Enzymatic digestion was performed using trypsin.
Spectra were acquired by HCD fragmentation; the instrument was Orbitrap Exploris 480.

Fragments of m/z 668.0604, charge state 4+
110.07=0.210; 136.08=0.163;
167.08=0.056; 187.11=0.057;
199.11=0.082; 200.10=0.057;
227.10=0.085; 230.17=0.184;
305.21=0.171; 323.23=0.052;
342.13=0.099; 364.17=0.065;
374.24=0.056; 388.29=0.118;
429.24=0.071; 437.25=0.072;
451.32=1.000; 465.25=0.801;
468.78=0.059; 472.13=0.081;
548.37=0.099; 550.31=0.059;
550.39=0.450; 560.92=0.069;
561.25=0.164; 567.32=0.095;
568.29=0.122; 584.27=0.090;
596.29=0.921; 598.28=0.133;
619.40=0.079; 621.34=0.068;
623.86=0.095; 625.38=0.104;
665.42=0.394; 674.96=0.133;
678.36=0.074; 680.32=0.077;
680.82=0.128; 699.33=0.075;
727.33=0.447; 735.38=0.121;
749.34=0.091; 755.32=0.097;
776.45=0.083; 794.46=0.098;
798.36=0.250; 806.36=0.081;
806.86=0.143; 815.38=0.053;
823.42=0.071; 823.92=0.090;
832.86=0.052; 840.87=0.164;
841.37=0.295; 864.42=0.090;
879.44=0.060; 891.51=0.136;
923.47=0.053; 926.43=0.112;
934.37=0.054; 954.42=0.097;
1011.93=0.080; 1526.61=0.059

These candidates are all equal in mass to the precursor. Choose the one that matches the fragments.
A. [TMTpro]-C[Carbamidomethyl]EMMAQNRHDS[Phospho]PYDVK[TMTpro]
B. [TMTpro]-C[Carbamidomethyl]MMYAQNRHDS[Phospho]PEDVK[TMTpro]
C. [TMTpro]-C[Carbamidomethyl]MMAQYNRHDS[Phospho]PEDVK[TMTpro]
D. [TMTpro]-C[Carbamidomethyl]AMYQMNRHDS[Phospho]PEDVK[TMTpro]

C fits best. b and y ions with a match: 4 for A, 10 for B, 12 for C and 8 for D.

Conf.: 0.99
Marked peaks: 110.07 (H immonium), 136.08 (Y immonium), 199.11 (PE-CO internal), 200.10 (AQ internal), 227.10 (PE internal), 305.21 (cleaved tag), 342.13 (PED internal), 437.25 (a1), 451.32 (y1), 465.25 (b1), 550.39 (y2), 568.29 (a2), 596.29 (b2), 665.42 (y3), 680.32 (b8^2), 699.33 (a3), 727.33 (b3), 776.45 (y4-H2O), 794.46 (y4), 798.36 (b4), 806.36 (b10^2), 806.86 (b10^2 M+1), 823.42 (y11-H3PO4^2), 823.92 (y11-H3PO4^2 M+1), 840.87 (b11-H3PO4^2), 841.37 (b11-H3PO4^2 M+1), 891.51 (y5), 926.43 (b5)